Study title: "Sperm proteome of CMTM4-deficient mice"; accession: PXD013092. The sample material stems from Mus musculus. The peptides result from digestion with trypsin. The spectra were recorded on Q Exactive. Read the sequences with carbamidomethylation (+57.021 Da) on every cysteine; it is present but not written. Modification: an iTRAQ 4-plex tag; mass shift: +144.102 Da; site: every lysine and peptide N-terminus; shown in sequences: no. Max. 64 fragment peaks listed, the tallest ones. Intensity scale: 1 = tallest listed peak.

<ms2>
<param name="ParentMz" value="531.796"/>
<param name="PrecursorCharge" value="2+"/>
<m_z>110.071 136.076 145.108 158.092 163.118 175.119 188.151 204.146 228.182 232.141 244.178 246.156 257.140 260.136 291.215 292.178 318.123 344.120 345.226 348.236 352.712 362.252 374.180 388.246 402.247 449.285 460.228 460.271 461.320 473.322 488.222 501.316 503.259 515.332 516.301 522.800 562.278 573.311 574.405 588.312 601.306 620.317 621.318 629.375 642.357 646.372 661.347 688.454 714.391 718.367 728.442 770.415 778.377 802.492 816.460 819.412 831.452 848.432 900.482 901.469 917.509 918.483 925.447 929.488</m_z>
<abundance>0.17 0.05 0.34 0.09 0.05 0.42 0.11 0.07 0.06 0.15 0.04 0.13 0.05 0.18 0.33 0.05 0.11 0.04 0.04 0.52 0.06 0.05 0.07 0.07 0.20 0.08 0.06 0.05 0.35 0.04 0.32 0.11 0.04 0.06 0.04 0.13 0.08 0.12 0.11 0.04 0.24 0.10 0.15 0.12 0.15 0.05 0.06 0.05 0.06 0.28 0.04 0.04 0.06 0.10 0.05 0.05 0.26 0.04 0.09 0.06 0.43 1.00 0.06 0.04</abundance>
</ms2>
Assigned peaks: cleaved tag (145.108), y1-NH3 (158.092), y1 (175.119), a1 (204.146), b1 (232.141), y2-NH3 (318.123), b2 (345.226), b3 (402.247), a4 (473.322), b4 (501.316), y4 (562.278), b5 (629.375), y5 (661.347), y6 (718.367), b6 (728.442), y7 (831.452)
Proposed peptide: SLGVQVCR (0.99)
Mods: only the fixed ones
Formula: C41[13C]3H79N14[15N]O13S
Monoisotopic mass: 1061.5773 Da
Bonds covered: 7 of 7
From protein: FAD synthase (Flad1, Q8R123)
Residues: 46-53
Protein's organism: Mus musculus
Precursor neutral mass: 1061.577 Da
Order not shown by the fragments: none